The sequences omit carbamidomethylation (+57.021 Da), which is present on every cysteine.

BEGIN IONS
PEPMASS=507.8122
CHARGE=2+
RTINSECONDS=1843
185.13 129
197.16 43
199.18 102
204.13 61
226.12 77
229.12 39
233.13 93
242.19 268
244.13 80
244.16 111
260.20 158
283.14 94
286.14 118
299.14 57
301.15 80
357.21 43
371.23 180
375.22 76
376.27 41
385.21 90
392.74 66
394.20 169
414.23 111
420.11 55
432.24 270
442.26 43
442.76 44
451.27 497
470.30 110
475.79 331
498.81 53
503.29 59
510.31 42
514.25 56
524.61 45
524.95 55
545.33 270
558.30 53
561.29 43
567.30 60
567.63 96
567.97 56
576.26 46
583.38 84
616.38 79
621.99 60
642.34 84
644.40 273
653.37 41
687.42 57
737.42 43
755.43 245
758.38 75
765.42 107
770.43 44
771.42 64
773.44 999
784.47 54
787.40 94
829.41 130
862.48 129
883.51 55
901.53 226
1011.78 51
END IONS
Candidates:
  LKEVLGDKL (high, 99%)
Modified residues: none
Molecular formula: C46H83N11O14
Species: Chaetomium thermophilum
Annotation: 260.20 [y2], 375.22 [y3], 432.24 [y4], 545.33 [y5], 644.40 [y6], 773.44 [y7], 901.53 [y8], 451.27 [y8^2], 242.19 [b2], 371.23 [b3], 470.30 [b4], 583.38 [b5], 755.43 [b7], 357.21 [y3-H2O], 414.23 [y4-H2O], 442.76 [y8-NH3^2], 737.42 [b7-H2O], 498.81 [precursor-H2O^2], 229.12 [EV internal], 244.13 [DK internal], 286.14 [LGD internal], 301.15 [GDK internal], 385.21 [VLGD internal]

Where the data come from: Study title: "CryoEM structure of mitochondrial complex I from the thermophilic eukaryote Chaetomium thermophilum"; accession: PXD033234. Species of origin: Thermochaetoides thermophila. Conditions of this sample: material: purified mitochondrial complex I. Digestion: trypsin. Fragmentation: HCD; instrument: Orbitrap Fusion Lumos.